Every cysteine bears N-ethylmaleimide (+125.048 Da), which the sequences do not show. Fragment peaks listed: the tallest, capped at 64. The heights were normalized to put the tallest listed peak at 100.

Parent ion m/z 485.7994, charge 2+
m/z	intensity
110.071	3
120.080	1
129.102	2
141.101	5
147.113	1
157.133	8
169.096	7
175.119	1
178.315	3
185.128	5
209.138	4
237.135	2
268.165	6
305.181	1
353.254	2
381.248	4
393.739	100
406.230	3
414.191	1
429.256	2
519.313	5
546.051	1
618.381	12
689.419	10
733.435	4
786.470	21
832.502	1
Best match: LAPAVLTSAK
Confidence: almost certain
Next best: none in contention
Mods: none; Precursor error: -1.7 ppm; Explained intensity: 89%; Cleavages seen: 8 of 9; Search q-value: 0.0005; Protein match: eIF-2-alpha kinase activator GCN1 (FGENESH: predicted gene_2.539, A0A0K3C738); Position in protein: 329-338; Protein's organism: Rhodotorula toruloides; Precursor neutral mass: 969.584 Da; Residues whose order the peaks leave open: S8-A9
Annotation: 393.739 y8^2; 786.470 y8; 618.381 y6; 689.419 y7; 157.133 a2; 169.096 int. AP; 268.165 int. PAV; 519.313 y5; 185.128 b2; 141.101 int. AP-CO; 381.248 int. PAVL; 406.230 y4; 429.256 y9^2; 129.102 y1-H2O; 305.181 y3; 147.113 y1

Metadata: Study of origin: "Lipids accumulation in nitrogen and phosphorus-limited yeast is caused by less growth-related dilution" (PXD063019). Organisms in this study: Yarrowia lipolytica and Rhodotorula toruloides. Conditions of this sample: strain: IFO0880; material: cells; method: label-free data-dependent acquisition, Orbitrap Fusion Lumos. Digestion: trypsin. Fragmentation was carried out by HCD.